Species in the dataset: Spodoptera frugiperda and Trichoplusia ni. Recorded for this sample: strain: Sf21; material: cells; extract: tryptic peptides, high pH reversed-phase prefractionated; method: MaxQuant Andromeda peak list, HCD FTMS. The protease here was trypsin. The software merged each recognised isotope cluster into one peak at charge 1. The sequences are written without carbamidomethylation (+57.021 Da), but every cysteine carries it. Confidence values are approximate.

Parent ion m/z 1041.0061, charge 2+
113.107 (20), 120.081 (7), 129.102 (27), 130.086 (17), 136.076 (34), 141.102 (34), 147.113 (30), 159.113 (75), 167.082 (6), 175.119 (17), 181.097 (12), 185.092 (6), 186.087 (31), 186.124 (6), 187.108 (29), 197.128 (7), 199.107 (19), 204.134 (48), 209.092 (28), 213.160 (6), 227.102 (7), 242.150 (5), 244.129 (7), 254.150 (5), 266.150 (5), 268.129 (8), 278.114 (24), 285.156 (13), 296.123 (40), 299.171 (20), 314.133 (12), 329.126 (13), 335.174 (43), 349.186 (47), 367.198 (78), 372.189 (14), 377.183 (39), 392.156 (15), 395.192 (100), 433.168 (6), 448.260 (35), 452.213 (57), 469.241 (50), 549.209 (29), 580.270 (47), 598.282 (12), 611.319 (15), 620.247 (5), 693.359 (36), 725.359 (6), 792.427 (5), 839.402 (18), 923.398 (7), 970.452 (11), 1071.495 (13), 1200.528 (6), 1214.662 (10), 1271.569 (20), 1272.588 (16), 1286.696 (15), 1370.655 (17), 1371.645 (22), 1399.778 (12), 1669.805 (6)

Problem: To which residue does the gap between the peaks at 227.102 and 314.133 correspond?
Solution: The spacing comes out at 87.031. That corresponds to serine (S), residue mass 87.032.

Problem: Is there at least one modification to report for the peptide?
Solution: No modification to report.

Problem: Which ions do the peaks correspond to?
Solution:
- 395.192: b4-H2O
- 452.213: b5-H2O
- 469.241: int. PSVGQ
- 204.134: y2
- 580.270: b6-H2O
- 335.174: y3
- 296.123: b3-H2O
- 693.359: b7-H2O
- 448.260: y4
- 136.076: imm. Y
- 186.087: int. GQ
- 147.113: y1
- 187.108: y2-NH3
- 209.092: b2-H2O
- 129.102: y1-H2O
- 278.114: int. NY
- 1271.569: y11
- 299.171: int. GQI
- 199.107: a2
- 839.402: y7
- 130.086: y1-NH3
- 1370.655: y12
- 392.156: int. NNY
- 611.319: y5
- 372.189: int. SVGQ
- 285.156: int. VGQ
- 1071.495: y9
- 598.282: b6
- 314.133: b3
- 970.452: y8
- 244.129: int. SVG
- 227.102: b2
- 725.359: y6
- 167.082: int. PS-H2O
- 1200.528: y10
- 185.092: int. PS
- 186.124: y2-H2O
- 213.160: int. IV
- 242.150: int. QI
- 792.427: b8-H2O

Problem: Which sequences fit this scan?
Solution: EPSVGQIVAETMNNYLMGK, 99%

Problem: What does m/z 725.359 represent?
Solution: The identity of the m/z 725.359 peak is y6: the last 6 residues (NYLMGK), charge 1+.